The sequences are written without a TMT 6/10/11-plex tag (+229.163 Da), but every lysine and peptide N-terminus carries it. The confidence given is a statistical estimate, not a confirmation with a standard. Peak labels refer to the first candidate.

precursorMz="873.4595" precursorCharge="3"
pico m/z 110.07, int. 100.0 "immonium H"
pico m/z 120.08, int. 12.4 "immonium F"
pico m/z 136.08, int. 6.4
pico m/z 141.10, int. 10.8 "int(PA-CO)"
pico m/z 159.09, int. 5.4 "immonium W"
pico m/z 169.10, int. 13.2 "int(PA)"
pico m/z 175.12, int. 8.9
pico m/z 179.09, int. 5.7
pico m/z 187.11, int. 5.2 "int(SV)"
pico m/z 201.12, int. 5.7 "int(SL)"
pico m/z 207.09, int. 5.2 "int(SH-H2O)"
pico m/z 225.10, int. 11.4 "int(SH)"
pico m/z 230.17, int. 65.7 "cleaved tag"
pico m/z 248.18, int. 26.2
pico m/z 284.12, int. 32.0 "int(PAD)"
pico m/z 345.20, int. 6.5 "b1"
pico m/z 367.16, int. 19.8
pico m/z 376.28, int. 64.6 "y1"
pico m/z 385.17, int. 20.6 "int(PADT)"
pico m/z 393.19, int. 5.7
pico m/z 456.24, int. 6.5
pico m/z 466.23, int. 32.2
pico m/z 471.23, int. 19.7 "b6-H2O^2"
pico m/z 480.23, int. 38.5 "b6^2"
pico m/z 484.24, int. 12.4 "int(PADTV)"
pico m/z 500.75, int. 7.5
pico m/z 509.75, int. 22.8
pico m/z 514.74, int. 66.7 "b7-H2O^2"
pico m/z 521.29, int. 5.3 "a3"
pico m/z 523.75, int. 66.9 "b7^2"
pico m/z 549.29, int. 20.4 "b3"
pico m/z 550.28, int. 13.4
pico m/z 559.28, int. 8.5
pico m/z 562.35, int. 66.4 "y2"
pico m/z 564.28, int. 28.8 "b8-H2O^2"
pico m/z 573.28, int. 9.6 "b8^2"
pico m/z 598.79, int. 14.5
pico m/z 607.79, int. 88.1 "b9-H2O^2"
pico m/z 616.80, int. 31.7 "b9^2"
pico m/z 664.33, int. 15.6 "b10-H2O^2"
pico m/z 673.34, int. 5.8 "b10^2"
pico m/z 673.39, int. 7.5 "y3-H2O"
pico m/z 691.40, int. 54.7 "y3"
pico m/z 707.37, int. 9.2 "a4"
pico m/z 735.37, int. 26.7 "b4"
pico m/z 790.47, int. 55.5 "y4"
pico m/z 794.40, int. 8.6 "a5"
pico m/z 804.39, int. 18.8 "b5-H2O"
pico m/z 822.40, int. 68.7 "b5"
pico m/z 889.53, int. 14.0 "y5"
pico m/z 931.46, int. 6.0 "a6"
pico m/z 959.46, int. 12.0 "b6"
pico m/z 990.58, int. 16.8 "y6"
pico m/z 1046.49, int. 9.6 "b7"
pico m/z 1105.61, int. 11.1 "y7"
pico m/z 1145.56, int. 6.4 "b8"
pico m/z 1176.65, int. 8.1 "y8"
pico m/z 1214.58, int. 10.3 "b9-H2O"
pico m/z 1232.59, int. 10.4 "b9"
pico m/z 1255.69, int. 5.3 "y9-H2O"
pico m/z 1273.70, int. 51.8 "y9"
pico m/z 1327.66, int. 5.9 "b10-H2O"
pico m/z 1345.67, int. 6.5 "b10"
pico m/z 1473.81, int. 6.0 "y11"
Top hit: DGFWSHSVSLPADTVVEWK 99%
Elemental formula: C116[13C]8H182N26[15N]2O34
Mass error: -0.6 ppm
Bonds covered: 17 of 18
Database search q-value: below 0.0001
Protein match: Starch-binding domain-containing protein 1 (STBD1, A0A9L0RI06)

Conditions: Taxon: Equus caballus. Experimental condition: strain: Warmblood; material: gluteus medius muscle; mixed groups: myofibrillar myopathy and control horses in one TMT10 set; extract: RIPA buffer protein extract, tryptic peptides. The digestion used trypsin. The instrument in this experiment was Q Exactive HF.